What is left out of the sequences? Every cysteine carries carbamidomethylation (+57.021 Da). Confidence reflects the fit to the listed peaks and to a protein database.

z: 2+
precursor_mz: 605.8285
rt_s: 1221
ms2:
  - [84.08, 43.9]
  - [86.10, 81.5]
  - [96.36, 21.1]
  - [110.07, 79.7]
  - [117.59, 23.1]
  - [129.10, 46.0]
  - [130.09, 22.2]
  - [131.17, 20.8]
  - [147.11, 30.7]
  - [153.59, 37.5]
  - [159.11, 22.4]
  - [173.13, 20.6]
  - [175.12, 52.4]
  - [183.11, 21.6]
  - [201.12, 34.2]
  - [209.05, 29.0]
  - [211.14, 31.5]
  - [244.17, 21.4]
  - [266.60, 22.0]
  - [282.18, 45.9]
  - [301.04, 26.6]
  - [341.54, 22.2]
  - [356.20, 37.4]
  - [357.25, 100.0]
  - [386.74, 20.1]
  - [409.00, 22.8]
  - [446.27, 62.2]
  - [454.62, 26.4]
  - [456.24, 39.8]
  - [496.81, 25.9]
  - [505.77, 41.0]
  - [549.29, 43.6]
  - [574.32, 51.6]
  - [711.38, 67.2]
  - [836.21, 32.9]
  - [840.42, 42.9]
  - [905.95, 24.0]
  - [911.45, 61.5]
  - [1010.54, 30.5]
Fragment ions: 175.12 = y1 +R, 446.27 = y4 +SAI, 574.32 = y5 +Q, 711.38 = y6 +H, 356.20 = y6^2, 456.24 = y8^2 +AE, 1010.54 = y9 +V, 505.77 = y9^2, 549.29 = y10^2 +S, 201.12 = b2 +LS, 183.11 = b2-H2O, 282.18 = b3-H2O, 173.13 = a2, 86.10 = immonium L/I, 110.07 = immonium H
Suggested sequence: LSVAEHQSAIR
Confidence in the match: 99%
PTMs: none
Formula: C51H87N17O17
Precursor mass error: -3.4 ppm
Intensity explained: 48%
Bonds covered: 7 of 10
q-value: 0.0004
Protein match: Uncharacterized protein (NITMOv2_1320, A0A0K2G9X2)
Stretches of unproven order: A4-E5, S8-I10

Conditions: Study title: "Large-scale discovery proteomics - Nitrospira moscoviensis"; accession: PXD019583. Organism(s): Nitrospira moscoviensis. Sample details: run type: fraction series; strain: M-1; genome: NZ_CP011801.1; material: cells; medium: NOB mineral salts medium with nitrite; setting: membrane bioreactor, steady state; extract: soluble protein fraction, high pH reversed-phase fractionated; fraction: high pH fraction 3. Proteolysis: trypsin. Note that the instrument was Q Exactive.